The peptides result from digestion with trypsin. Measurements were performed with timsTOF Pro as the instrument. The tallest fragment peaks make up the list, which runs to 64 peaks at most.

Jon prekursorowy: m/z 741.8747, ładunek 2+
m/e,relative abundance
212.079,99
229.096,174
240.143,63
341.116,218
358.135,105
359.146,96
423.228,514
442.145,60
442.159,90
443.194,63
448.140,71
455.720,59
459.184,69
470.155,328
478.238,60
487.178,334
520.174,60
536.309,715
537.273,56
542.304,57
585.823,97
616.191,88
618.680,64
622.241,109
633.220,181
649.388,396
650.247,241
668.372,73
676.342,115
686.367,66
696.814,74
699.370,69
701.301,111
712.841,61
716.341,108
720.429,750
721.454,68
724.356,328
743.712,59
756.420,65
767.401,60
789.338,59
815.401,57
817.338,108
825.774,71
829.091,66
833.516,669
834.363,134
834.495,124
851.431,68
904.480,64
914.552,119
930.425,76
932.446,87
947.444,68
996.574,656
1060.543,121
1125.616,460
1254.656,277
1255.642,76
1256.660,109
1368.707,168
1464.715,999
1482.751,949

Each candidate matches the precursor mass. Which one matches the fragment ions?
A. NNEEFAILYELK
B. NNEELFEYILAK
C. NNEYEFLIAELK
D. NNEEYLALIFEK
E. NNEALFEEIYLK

NNEEYLALIFEK, listed as D. Number of matched b and y ions: 7 for A, 7 for B, 7 for C, 16 for D and 5 for E.

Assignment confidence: 0.99
Peaks accounted for: b2 (229.10); b3-NH3 (341.12); b3 (358.14); y3 (423.23); a4 (459.18); b4-NH3 (470.16); b4 (487.18); y4 (536.31); b5-NH3 (633.22); y5 (649.39); b5 (650.25); y11-NH3(2+) (676.34); y6 (720.43); b7-NH3 (817.34); y7 (833.52); b7 (834.36); b8-NH3 (930.43); b8 (947.44); y8 (996.57); b9 (1060.54); y9 (1125.62); y10 (1254.66); y11 (1368.71); p (1482.75)